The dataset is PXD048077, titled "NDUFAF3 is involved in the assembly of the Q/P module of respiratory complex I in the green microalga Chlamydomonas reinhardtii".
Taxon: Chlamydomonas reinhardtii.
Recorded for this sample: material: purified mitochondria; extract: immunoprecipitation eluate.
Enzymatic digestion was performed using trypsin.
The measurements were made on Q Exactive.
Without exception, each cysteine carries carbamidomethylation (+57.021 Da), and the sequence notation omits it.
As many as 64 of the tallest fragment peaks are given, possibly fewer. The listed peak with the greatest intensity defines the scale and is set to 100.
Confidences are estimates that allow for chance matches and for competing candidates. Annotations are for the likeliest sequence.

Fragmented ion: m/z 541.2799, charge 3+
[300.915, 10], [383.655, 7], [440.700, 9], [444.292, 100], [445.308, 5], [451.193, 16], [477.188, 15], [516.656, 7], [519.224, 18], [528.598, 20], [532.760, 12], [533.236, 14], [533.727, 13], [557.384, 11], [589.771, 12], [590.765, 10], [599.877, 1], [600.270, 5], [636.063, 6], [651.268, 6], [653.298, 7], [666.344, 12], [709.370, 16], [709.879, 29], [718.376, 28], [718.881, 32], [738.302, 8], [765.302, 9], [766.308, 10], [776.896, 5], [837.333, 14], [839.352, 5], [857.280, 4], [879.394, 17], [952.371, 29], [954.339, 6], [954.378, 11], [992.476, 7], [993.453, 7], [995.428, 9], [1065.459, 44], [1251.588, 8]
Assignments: y4 (444.292), int. DPTH (451.193), b10++ (533.236), y5 (557.384), b11++ (589.771), b6 (651.268), y13-H2O++ (709.370), y13-NH3++ (709.879), y13++ (718.376), y13++ 13C (718.881), b8 (837.333), b9 (952.371), b10 (1065.459)
Peptide call: ADPTHEGEDLLAVVR - very likely, 90%
Modified residues: none
Error: +4.4 ppm
Intensity explained: 57%
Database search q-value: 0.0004
Protein's organism: Chlamydomonas reinhardtii
Stretches of unproven order: A1-D2, P3-E6, G7-E8, A12-R15